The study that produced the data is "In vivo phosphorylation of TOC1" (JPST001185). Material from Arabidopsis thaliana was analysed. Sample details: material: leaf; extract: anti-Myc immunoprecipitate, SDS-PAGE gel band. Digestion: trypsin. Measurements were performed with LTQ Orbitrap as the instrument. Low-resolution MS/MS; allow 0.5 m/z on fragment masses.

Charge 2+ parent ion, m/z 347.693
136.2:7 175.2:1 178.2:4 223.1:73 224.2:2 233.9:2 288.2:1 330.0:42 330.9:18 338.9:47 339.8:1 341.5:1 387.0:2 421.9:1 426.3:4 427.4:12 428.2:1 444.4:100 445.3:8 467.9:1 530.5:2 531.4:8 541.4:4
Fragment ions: none made
Ranking: no confident match